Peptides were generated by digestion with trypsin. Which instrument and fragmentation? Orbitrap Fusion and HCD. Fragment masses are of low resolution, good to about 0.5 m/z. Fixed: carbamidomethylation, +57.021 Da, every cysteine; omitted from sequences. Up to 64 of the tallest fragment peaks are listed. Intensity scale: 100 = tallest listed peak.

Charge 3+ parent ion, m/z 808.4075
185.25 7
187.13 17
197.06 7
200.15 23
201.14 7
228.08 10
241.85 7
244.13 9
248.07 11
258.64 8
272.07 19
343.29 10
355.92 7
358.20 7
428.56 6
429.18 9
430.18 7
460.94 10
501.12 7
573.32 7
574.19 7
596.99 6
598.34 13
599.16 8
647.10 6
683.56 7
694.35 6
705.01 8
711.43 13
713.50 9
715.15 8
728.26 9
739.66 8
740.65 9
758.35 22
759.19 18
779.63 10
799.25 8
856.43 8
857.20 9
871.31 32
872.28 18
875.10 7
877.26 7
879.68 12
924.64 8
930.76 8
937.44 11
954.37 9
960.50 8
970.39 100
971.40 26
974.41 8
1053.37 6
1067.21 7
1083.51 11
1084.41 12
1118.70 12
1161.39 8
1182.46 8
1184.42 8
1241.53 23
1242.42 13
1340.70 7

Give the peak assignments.
m/z 200.15: a2
m/z 228.08: b2
m/z 272.07: y2
m/z 598.34: b6
m/z 694.35: b7-NH3
m/z 711.43: b7
m/z 758.35: y6
m/z 857.20: y15^2
m/z 871.31: y7
m/z 872.28: y7 isotope
m/z 937.44: b9-NH3
m/z 954.37: b9
m/z 970.39: y8
m/z 971.40: y8 isotope
m/z 1083.51: b10
m/z 1182.46: b11
m/z 1184.42: y10
m/z 1241.53: y11
m/z 1242.42: y11 isotope
m/z 1340.70: y12

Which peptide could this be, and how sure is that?
NIQGGQLNEEVGDVVIEEVEPR (firm)

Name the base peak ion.
Identity of m/z 970.39: y8 - the last 8 residues (VIEEVEPR), charge 1+.

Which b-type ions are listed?
b2, b6, b7, b9, b10 and b11.

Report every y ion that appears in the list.
y2, y6, y7, y8, y10, y11, y12 and y15.